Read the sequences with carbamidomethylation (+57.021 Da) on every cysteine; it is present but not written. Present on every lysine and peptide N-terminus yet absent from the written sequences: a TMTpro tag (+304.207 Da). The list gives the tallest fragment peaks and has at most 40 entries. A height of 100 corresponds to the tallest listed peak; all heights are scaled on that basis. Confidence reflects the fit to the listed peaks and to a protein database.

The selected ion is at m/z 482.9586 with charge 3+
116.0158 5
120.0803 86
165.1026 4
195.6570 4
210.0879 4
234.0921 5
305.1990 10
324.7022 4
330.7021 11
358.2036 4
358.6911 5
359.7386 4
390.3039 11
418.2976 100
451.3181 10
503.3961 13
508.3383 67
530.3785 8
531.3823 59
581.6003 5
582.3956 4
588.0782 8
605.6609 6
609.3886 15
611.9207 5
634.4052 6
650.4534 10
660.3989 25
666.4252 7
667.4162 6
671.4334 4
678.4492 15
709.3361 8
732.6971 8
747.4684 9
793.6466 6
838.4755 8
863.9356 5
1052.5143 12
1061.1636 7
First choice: LIFCTGK, probability 0.75 / LLFCTGK, probability 0.20
Assignments for the first candidate: 120.0803: F immonium, 305.1990: y3++, 390.3039: a1, 418.2976: b1, 451.3181: y1, 508.3383: y2, 531.3823: b2, 609.3886: y3, 650.4534: a3, 678.4492: b3, 838.4755: b4

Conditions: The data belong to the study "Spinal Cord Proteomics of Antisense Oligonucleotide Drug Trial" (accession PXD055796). Species: Homo sapiens. Sample details: run type: fraction series; material: spinal cord tissue; extract: high-pH reversed-phase peptide fraction; fraction: 43. The protease here was trypsin. Acquired on Orbitrap Astral with HCD.